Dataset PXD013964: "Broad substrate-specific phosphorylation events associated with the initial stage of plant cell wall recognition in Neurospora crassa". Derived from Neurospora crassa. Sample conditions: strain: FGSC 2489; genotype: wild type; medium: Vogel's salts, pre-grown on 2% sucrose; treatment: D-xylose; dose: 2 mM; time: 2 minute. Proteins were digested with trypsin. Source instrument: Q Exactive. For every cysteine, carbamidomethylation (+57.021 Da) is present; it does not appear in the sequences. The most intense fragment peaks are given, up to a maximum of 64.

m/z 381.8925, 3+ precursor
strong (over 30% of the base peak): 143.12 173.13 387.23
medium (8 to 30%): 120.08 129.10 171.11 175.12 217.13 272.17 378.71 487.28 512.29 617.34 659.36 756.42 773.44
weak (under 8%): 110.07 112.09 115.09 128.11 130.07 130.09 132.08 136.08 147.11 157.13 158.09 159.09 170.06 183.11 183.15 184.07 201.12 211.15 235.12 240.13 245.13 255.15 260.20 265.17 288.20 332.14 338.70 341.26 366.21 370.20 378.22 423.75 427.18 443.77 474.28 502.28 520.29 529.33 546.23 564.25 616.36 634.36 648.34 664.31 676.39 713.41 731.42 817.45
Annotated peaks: 143.12 = a2, 387.23 = y6++, 173.13 = int IS-CO, 487.28 = y8++, 773.44 = y6, 175.12 = y1, 378.71 = y6-NH3++, 217.13 = int PF-CO, 659.36 = y5-NH3, 756.42 = y6-NH3, 512.29 = y4-NH3, 171.11 = b2, 120.08 = immonium F, 272.17 = y2, 676.39 = y5, 112.09 = immonium R-NH3, 201.12 = int IS, 443.77 = y7++, 245.13 = int PF, 529.33 = y4, 183.15 = int LP-CO, 502.28 = int PFTR, 338.70 = y5++, 158.09 = y1-NH3, 211.15 = int LP, 255.15 = y2-NH3, 378.22 = y6-H2O++, 240.13 = b3-H2O, 265.17 = y4++, 183.11 = int IS-H2O
Plausible peptides: {"GISLPFTRPR": "99%"}
Molecular formula: C52H86N16O13 | Theoretical neutral mass: 1142.6560 Da | Error: -0.3 ppm | Backbone bonds with an ion: 7 of 9 | Protein: Extragenic suppressor of kinetochore protein 1 (NCU15835, V5IMC7) | Position in protein: 86-95